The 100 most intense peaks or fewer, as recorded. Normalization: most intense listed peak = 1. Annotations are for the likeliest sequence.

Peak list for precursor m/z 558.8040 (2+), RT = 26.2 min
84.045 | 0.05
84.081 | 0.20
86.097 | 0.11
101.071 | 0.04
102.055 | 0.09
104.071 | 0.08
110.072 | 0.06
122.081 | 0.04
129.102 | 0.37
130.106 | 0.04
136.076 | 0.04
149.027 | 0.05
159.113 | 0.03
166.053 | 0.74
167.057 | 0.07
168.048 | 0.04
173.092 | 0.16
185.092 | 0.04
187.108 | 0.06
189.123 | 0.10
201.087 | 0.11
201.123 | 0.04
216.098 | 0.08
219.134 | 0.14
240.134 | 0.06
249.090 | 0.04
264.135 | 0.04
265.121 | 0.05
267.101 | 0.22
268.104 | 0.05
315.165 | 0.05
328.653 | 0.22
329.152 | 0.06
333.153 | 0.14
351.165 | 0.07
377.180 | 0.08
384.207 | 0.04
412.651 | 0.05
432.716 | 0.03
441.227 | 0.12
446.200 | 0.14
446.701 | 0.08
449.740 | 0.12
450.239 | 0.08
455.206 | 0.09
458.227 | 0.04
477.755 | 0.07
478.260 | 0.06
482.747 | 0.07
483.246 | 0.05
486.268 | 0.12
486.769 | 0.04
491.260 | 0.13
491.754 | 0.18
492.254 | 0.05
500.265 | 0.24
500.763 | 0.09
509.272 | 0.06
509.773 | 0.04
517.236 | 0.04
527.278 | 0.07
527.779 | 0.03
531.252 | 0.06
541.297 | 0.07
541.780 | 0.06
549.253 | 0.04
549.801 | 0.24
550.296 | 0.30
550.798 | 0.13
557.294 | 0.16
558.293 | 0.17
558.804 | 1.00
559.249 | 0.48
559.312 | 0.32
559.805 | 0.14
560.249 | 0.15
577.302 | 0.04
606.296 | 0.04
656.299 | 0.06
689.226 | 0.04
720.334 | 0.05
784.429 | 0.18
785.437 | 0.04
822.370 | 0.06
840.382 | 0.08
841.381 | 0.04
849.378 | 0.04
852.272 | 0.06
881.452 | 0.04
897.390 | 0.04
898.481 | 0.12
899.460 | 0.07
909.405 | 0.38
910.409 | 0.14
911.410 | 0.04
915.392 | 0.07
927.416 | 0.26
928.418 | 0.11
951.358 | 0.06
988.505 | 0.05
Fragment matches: 84.05 immonium E-18, 84.08 immonium K-17, 86.10 immonium L/I, 101.07 immonium Q, 102.06 immonium E, 201.12 y2-18, 219.13 y2, 240.13 b2-18, 315.17 y3-18, 384.21 b6-17^2, 441.23 b7-17^2, 449.74 b7^2, 450.24 b7^2 M+1, 491.26 b8-18^2, 491.75 b8-17^2, 492.25 b8-17^2 M+1, 500.27 b8^2, 500.76 b8^2 M+1, 549.80 parent-18^2, 550.30 parent-17^2, 550.80 parent-17^2 M+1, 558.80 parent^2, 784.43 b6, 785.44 b6 M+1, 881.45 b7-17, 898.48 b7, 988.51 y8
Best candidate: KERELQNTV
ID confidence: 0.99
PTMs: none; Elemental formula: C46H81N15O17; Calculated monoisotopic mass: 1115.5935 Da; Error: -0.0 ppm; Explained intensity: 34%; Backbone bonds with an ion: 4 of 8; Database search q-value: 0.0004; From protein: Secretory carrier-associated membrane protein 2 (SCAMP2, O15127); Measured neutral mass: 1115.593 Da; Residues the ladder does not order: E2-Q6

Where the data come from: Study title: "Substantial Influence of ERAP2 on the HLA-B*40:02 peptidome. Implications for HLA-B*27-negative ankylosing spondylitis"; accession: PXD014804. Organism: Homo sapiens. Sample details: strain: HMy2.C1R transfected with HLA-B*40:02; material: B lymphoblastoid cells; extract: HLA class I-bound peptides (W6/32 immunoaffinity, acid elution). No enzymatic digestion preceded the measurement of these peptides. Peptides were fragmented with HCD and the spectra were recorded on Q Exactive.